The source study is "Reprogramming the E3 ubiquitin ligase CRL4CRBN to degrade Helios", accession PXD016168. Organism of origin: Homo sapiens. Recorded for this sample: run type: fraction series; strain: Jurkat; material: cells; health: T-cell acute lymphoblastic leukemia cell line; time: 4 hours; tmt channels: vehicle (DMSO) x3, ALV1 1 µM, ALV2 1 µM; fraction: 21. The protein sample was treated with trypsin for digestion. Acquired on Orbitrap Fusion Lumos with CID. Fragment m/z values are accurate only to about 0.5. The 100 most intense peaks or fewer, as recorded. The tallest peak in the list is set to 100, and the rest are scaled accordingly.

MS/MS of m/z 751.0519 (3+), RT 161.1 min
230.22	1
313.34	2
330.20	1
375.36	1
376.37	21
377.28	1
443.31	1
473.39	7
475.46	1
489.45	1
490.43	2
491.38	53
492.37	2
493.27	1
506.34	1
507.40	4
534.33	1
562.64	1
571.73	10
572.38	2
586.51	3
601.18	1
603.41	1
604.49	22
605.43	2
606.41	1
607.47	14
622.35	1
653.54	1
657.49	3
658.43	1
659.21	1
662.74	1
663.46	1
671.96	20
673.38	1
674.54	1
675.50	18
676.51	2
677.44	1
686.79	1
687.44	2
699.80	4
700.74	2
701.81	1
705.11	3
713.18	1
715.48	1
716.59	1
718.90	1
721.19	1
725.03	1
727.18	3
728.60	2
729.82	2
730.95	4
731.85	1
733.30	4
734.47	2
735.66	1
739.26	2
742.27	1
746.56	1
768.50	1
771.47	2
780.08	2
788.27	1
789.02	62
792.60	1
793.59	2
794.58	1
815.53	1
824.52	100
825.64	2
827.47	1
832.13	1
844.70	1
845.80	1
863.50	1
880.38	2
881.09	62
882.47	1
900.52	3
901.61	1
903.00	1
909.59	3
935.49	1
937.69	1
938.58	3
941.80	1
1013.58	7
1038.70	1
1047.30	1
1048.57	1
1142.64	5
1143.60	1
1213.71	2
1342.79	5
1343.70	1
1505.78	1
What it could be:
1. (tmt)-DPEAEEIEAEYAALDK(tmt): 0.99
Modifications: a TMT 6/10/11-plex tag on the N-terminus and a TMT 6/10/11-plex tag on K16
Explained intensity: 83%
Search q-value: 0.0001
Taxon: Homo sapiens
Neutral mass: 2250.134 Da
Fragment ions:
b_13++ 824.52
b_14++ 881.09
b_12++ 789.02
y_2 491.38
y_3 604.49
y_1 376.37
b_10++ 671.96
y_4 675.50
b_9++ 607.47
b_8++ 571.73
b_7 1013.58
y_2-H2O 473.39
b_10 1342.79
b_8 1142.64
b_7++ 507.40
y_6 909.59
b_15++ 938.58
b_6 900.52
y_3-H2O 586.51
y_4-H2O 657.49
y_2 isotope 492.37
y_5-H2O 728.60
b_12-H2O++ 780.08
y_3 isotope 605.43
y_4 isotope 676.51
y_1 isotope 377.28
b_10 isotope 1343.70
b_6 isotope 901.61
b_8 isotope 1143.60
y_4-H2O isotope 658.43